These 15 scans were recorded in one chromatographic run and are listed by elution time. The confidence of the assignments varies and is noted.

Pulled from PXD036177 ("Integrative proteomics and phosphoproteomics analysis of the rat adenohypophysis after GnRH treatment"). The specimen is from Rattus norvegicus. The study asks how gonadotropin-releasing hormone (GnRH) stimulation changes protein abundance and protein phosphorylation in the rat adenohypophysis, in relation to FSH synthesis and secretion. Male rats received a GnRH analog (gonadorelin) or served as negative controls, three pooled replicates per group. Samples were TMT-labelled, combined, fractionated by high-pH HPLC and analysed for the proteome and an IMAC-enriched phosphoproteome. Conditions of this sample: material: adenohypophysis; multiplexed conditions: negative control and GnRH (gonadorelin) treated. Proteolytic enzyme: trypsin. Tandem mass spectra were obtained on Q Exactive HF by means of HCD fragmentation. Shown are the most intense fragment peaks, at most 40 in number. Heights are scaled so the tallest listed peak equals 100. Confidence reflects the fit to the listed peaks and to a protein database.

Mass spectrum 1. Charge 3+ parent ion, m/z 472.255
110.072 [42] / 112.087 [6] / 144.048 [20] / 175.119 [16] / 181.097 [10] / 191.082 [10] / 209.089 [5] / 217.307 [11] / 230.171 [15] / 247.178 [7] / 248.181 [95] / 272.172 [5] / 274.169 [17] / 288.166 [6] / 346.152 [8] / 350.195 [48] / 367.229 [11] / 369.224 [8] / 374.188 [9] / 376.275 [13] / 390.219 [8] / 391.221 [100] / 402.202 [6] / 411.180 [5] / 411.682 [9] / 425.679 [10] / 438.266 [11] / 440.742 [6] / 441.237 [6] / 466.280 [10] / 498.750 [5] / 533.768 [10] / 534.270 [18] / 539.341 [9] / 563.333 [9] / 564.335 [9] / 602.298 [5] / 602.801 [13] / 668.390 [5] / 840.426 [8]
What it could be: {"[TMT6plex]-HAHGDQ[Deamidated]YK[TMT6plex]": 0.85}
PTMs: a TMT 6/10/11-plex tag on the N-terminus, deamidation on Q6 and a TMT 6/10/11-plex tag on K8
Formula: C57[13C]8H97N15[15N]2O18
Bond coverage: 6 of 7
Protein match: Isocitrate dehydrogenase [NADP], mitochondrial (Idh2, P56574)
Assigned peaks: y1+ 376.275, y2+ 539.341, y3+ 668.390, y5+ 840.426, b1+ 367.229, b2+ 438.266, b3++ 288.166, b5++ 374.188, Imm-H 110.072, whole tag 230.171

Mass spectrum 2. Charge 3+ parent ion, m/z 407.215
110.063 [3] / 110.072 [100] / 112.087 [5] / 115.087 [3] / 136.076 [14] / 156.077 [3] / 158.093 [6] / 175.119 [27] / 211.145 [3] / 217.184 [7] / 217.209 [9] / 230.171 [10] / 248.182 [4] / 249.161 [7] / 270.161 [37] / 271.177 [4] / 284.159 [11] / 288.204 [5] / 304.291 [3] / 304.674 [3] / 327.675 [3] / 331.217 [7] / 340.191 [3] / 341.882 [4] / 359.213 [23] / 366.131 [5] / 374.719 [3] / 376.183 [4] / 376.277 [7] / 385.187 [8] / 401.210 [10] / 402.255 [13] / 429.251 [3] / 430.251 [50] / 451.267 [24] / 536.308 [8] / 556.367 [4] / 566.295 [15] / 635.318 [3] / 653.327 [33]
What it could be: {"[TMT6plex]-EAHSDYIR": 0.99}
PTMs: a TMT 6/10/11-plex tag on the N-terminus
Formula: C50[13C]4H83N14[15N]O17
Bond coverage: 7 of 7
Protein match: Coatomer subunit beta' (Copb2, O35142)
Specificity: one end was not made by the enzyme
Assigned peaks: y1+ 175.119, y2+ 288.204, y3+ 451.267, y4+ 566.295, y5+ 653.327, b1+ 359.213, b2+ 430.251, b3++ 284.159, b4++ 327.675, b5++ 385.187, y1-NH3+ 158.093, y2-NH3+ 271.177, y5-H2O+ 635.318, b5-H2O++ 376.183, a1+ 331.217, a2+ 402.255, parent-H2O+++ 401.210, internal SDY 366.131, Imm-H 110.072, Imm-R-NH3 112.087, Imm-Y 136.076, whole tag 230.171

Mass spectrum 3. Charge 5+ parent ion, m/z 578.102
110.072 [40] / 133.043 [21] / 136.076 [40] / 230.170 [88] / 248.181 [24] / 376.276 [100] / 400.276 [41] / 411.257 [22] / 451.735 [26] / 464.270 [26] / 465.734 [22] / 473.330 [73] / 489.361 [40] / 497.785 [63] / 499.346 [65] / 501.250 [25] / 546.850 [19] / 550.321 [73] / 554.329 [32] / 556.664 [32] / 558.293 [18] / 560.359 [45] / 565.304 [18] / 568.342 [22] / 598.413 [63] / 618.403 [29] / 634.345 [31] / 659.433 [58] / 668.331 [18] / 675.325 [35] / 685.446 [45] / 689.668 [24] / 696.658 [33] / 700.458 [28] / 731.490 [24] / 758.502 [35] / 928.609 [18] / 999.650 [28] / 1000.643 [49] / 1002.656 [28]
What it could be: {"[TMT6plex]-K[TMT6plex]YEDIC[Carbamidomethyl]PSTHNM[Oxidation]DVPNIK[TMT6plex], carrying a sodium ion in place of a proton (+21.982 Da) at an undetermined site": 0.35}
Assigned peaks: y1+ 376.276, y2+ 489.361, y4+ 700.458, b4++ 497.785, b5++ 554.329, b6++ 634.345, b13+++ 696.658, parent-CH4SO^5 565.304, Imm-H 110.072, Imm-C(cam) 133.043, Imm-Y 136.076, whole tag 230.170

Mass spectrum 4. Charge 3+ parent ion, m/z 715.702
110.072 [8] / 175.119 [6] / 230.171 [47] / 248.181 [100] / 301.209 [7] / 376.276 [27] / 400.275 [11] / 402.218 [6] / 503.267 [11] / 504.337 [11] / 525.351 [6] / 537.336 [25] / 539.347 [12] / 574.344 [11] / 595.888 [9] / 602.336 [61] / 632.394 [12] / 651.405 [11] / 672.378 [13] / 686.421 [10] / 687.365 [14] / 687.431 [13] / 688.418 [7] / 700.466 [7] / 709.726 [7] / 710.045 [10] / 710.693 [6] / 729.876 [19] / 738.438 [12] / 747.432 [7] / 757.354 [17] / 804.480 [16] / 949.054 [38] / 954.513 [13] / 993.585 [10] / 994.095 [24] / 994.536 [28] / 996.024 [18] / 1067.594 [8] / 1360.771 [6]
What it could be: {"[TMT6plex]-AAAEDVNVTFEDQQK[TMT6plex] + a sodium ion in place of a proton (+21.982 Da) (site open)": 0.40}
Assigned peaks: y1+ 376.276, y2+ 504.337, y3+ 632.394, y4+ 747.432, y10++ 729.876, b1+ 301.209, b5+ 687.365, whole tag 230.171

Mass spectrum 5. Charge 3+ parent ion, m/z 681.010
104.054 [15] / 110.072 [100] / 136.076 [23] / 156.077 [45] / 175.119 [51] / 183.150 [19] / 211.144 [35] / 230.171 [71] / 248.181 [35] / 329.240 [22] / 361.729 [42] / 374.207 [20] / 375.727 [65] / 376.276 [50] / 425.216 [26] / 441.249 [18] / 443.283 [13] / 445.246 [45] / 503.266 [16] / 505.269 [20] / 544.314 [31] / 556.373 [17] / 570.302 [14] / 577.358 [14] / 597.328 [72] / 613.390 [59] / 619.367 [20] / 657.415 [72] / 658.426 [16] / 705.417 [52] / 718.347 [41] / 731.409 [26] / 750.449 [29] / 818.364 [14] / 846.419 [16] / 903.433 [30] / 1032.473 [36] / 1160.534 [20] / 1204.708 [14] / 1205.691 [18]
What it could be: {"[TMT6plex]-NVLGHMQQ[Deamidated]GGAPSPFDR": 0.98}
PTMs: a TMT 6/10/11-plex tag on the N-terminus and deamidation on Q8
Formula: C85[13C]4H138N25[15N]O27S
Bond coverage: 10 of 16
Protein match: ATP-dependent 6-phosphofructokinase, platelet type (Pfkp, P47860)
Assigned peaks: y1+ 175.119, y6+ 718.347, y8+ 846.419, y9+ 903.433, y10+ 1032.473, y11+ 1160.534, b2+ 443.283, b3+ 556.373, b4+ 613.390, b5+ 750.449, b5++ 375.727, b6++ 441.249, Imm-M 104.054, Imm-H 110.072, whole tag 230.171

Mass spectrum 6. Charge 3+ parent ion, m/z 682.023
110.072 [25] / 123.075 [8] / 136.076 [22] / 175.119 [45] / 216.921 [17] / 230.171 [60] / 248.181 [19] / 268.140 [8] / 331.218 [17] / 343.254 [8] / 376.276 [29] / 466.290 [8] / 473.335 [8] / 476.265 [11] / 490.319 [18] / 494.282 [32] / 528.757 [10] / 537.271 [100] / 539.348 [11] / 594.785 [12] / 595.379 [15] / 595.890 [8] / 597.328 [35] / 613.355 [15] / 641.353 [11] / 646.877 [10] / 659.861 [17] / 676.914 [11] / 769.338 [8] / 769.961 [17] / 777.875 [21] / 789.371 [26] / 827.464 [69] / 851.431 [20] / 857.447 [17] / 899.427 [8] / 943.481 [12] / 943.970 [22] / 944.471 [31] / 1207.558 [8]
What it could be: unassigned

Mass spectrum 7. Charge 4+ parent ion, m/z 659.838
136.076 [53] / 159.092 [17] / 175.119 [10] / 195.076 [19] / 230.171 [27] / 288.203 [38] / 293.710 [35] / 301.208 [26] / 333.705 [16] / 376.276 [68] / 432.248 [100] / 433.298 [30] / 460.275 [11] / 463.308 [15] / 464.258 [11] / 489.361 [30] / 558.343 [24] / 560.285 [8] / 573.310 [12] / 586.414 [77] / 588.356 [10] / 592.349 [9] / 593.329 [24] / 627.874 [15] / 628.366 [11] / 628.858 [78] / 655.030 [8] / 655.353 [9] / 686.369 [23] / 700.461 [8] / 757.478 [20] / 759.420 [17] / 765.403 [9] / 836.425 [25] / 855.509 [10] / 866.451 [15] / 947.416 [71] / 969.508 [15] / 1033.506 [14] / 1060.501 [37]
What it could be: {"[TMT6plex]-DK[TMT6plex]PEEQWWNAEDSEGK[TMT6plex] at M+1": 0.85}
PTMs: a TMT 6/10/11-plex tag on the N-terminus, a TMT 6/10/11-plex tag on K2 and a TMT 6/10/11-plex tag on K16
Formula: C108[13C]12H178N25[15N]3O38
Bond coverage: 5 of 15
Protein match: Adapter molecule crk (Crk, Q63768)
Assigned peaks: y1+ 376.276, y2+ 433.298, b6++ 593.329, b7++ 686.369, b9++ 836.425, y8-H2O+ 1060.501, Imm-W 159.092, whole tag 230.171

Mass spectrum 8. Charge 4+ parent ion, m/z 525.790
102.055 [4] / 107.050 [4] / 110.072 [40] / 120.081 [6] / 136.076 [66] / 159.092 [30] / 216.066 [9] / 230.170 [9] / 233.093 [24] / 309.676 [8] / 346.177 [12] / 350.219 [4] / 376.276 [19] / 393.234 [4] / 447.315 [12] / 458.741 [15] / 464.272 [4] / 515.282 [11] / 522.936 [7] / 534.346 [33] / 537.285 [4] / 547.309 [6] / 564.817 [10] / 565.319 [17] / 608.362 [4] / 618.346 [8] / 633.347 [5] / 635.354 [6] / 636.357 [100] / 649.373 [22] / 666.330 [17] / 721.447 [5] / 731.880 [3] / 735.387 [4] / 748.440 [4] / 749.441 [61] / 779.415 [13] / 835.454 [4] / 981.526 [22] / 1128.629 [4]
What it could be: {"[TMT6plex]-YSGELHLVHWN[Deamidated]SAK[TMT6plex]": 0.99}
PTMs: a TMT 6/10/11-plex tag on the N-terminus, deamidation on N11 and a TMT 6/10/11-plex tag on K14
Formula: C91[13C]8H148N22[15N]2O26
Bond coverage: 12 of 13
Protein match: Carbonic anhydrase 1 (Ca1, B0BNN3)
Assigned peaks: y1+ 376.276, y2+ 447.315, y3+ 534.346, y4+ 649.373, y5+ 835.454, b1+ 393.234, b3+ 537.285, b4+ 666.330, b5+ 779.415, b6++ 458.741, b7++ 515.282, b8+ 1128.629, b8++ 564.817, b9++ 633.347, b11+++ 522.936, internal HLV 350.219, Imm-E 102.055, Imm-H 110.072, Imm-Y 136.076, Imm-W 159.092, whole tag 230.170

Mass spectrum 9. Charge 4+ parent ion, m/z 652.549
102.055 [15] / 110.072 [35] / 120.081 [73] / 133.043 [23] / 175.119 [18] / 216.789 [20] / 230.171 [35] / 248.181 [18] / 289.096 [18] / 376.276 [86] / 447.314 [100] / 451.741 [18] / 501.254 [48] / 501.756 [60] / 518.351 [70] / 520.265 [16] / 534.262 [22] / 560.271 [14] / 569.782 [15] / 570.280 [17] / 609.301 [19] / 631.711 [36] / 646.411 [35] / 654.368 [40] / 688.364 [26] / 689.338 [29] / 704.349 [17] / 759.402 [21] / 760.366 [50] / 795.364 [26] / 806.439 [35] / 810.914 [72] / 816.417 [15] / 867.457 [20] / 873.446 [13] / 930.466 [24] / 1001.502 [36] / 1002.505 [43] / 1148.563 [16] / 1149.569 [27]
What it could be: {"[TMT6plex]-AFVHW[Dioxidation]YVGEGM[Oxidation]EEGEFSEAR": 0.35}
Assigned peaks: y1+ 175.119, y5+ 609.301, y7+ 795.364, b5++ 451.741, b10++ 704.349, Imm-E 102.055, Imm-H 110.072, Imm-F 120.081, whole tag 230.171

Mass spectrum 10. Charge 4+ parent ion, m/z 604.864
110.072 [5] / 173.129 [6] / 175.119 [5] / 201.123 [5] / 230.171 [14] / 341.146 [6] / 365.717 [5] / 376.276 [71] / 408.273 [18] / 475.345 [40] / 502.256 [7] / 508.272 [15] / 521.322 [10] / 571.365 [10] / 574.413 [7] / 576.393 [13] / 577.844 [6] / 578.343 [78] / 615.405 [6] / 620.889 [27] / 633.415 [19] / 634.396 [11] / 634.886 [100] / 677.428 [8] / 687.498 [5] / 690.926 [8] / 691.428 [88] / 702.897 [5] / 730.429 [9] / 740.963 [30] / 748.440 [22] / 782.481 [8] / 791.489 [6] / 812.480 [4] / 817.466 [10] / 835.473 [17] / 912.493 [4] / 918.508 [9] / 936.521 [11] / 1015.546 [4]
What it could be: {"[TMT6plex]-DLK[TMT6plex]PENILVTSN[Deamidated]GTVK[TMT6plex]": 0.99}
PTMs: a TMT 6/10/11-plex tag on the N-terminus, a TMT 6/10/11-plex tag on K3, deamidation on N12 and a TMT 6/10/11-plex tag on K16
Formula: C99[13C]12H189N22[15N]3O33
Bond coverage: 12 of 15
Protein match: Cyclin-dependent kinase 4 (Cdk4, P35426)
Assigned peaks: y1+ 376.276, y2+ 475.345, y3+ 576.393, y4+ 633.415, y5+ 748.440, y6+ 835.473, y7+ 936.521, b3++ 408.273, b5++ 521.322, b6++ 578.343, b7++ 634.886, b8++ 691.428, b9++ 740.963, b10++ 791.489, y4-H2O+ 615.405, y5-H2O+ 730.429, y5-H2O++ 365.717, y6-H2O+ 817.466, y7-H2O+ 918.508, b10-H2O++ 782.481, internal VT-CO 173.129, internal VT 201.123, internal PEN 341.146, whole tag 230.171

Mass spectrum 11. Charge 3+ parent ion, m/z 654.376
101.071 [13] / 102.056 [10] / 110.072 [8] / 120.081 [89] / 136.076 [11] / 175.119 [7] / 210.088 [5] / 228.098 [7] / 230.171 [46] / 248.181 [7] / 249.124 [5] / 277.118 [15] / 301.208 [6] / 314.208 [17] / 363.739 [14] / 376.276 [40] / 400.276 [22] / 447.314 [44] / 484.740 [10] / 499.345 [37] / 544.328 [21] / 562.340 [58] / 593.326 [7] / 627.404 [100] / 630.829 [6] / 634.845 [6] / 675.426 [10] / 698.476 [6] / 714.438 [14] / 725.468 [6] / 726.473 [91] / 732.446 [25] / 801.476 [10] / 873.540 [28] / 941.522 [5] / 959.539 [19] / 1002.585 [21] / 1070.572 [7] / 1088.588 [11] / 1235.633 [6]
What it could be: {"[TMT6plex]-AVVQVFEGTS[Dehydrated]GIDAK[TMT6plex]": 0.55, "[TMT6plex]-AVVQVFEGT[Dehydrated]SGIDAK[TMT6plex]": 0.35}
Protein match: V-type proton ATPase subunit B, brain isoform (Atp6v1b2, P62815)
Assigned peaks (best match): y1+ 376.276, y2+ 447.314, y3+ 562.340, y4+ 675.426, y5+ 732.446, y6+ 801.476, y8+ 959.539, y9+ 1088.588, b1+ 301.208, b2+ 400.276, b3+ 499.345, b4+ 627.404, b5+ 726.473, b6+ 873.540, b7+ 1002.585, y3-H2O+ 544.328, y5-H2O+ 714.438, y8-H2O+ 941.522, y9-H2O+ 1070.572, a5+ 698.476, internal GTS[Dehydrated]-H2O 210.088, internal GTS[Dehydrated] 228.098, internal FE-CO 249.124, internal FE 277.118, Imm-Q 101.071, Imm-E 102.056, Imm-F 120.081, whole tag 230.171

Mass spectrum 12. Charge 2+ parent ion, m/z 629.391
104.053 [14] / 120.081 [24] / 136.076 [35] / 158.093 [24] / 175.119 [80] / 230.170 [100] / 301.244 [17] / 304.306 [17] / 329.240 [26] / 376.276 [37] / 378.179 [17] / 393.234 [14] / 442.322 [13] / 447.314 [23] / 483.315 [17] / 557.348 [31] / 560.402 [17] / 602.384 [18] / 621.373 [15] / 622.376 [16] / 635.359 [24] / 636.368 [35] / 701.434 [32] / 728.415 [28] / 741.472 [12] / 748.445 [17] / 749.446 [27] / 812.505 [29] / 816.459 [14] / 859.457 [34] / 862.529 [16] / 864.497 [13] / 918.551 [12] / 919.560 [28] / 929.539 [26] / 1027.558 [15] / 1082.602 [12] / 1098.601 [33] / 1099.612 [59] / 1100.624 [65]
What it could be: {"[TMT6plex]-VIDLAALASR": 0.99}
PTMs: a TMT 6/10/11-plex tag on the N-terminus
Formula: C53[13C]4H101N14[15N]O16
Bond coverage: 6 of 9
Specificity: one end was not made by the enzyme
Assigned peaks: y1+ 175.119, y7+ 701.434, y8+ 816.459, y9+ 929.539, b1+ 329.240, b2+ 442.322, b3+ 557.348, b5+ 741.472, b6+ 812.505, y1-NH3+ 158.093, a1+ 301.244, whole tag 230.170

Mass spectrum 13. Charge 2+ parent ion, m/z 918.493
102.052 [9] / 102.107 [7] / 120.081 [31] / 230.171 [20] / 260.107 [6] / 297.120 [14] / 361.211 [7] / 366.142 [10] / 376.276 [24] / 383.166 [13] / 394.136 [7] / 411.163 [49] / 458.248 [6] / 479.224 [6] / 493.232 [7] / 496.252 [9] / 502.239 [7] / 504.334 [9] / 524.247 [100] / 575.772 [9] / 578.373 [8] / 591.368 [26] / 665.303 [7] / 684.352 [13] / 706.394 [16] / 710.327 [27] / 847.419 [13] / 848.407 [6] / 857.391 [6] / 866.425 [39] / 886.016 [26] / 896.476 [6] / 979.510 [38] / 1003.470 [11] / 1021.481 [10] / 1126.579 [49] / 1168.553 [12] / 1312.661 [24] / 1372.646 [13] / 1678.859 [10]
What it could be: {"[TMT6plex]-MFIGGLSWDTTK[TMT6plex] with a sodium ion in place of a proton (+21.982 Da); the site is not settled": 0.25}
Assigned peaks: y1+ 376.276, y3+ 578.373, b1+ 361.211, Imm-F 120.081, whole tag 230.171

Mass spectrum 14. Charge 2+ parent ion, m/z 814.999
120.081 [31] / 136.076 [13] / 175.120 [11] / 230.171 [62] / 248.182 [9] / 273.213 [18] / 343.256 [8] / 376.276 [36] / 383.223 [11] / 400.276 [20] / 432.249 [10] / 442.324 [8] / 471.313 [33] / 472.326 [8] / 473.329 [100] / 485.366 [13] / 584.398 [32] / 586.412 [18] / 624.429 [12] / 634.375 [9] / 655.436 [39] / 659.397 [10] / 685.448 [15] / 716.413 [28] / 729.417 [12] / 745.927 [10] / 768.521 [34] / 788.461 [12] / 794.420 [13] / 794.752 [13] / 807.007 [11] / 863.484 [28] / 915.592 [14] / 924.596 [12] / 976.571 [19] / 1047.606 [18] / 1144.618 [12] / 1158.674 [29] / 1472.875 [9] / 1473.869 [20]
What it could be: {"[TMT6plex]-LQLQGGITSITLR": 0.30, "[TMT6plex]-VIC[Trioxidation]ILSHPIK[TMT6plex]": 0.05}
Assigned peaks (best match): y1+ 175.120, b1+ 343.256, b2+ 471.313, b3+ 584.398, whole tag 230.171

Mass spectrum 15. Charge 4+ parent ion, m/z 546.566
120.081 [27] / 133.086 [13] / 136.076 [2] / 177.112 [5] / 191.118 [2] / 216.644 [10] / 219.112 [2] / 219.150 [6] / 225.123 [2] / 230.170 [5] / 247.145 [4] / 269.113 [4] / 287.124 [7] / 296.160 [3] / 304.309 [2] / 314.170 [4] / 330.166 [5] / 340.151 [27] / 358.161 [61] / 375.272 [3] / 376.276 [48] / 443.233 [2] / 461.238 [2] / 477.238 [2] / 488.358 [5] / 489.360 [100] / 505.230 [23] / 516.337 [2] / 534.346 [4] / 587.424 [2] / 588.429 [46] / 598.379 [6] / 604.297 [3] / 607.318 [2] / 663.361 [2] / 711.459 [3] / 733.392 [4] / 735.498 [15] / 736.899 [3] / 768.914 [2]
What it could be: {"[TMT6plex]-APSIIFIDELDAIGTK[TMT6plex] with a sodium ion in place of a proton (+21.982 Da); the site is not settled": 0.40}
Assigned peaks: y1+ 376.276, y3+ 534.346, y10++ 663.361, y11++ 736.899, b4+ 598.379, b5+ 711.459, y3-H2O+ 516.337, internal ELD-H2O 340.151, internal ELD 358.161, Imm-F 120.081, whole tag 230.170